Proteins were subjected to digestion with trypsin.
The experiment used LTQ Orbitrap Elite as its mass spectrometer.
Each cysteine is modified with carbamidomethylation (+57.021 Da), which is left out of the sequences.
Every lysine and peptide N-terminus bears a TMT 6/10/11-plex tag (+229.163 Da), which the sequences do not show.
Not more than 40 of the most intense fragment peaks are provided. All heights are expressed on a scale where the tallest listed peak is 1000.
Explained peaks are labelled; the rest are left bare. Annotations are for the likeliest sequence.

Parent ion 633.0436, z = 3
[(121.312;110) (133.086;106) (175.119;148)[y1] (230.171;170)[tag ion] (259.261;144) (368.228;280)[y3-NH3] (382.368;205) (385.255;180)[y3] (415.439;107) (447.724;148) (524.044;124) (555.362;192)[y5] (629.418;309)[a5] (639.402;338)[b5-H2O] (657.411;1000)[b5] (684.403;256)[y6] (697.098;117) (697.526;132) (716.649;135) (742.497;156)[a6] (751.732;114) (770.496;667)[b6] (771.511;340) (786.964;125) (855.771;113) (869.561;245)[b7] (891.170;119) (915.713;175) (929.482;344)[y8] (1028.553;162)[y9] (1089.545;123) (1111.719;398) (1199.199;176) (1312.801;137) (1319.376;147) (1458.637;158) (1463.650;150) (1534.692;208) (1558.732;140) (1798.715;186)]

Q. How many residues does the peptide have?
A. Number of residues: 16.

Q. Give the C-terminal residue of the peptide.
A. Arginine (R)

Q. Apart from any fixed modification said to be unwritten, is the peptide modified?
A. Nope.

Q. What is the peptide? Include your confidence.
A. GVIGTIVVNMEGIPIR, 99%

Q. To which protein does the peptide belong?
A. Dynein light chain roadblock (MGAL_10B074721, A0A8B6BRC4), residues 16 to 31.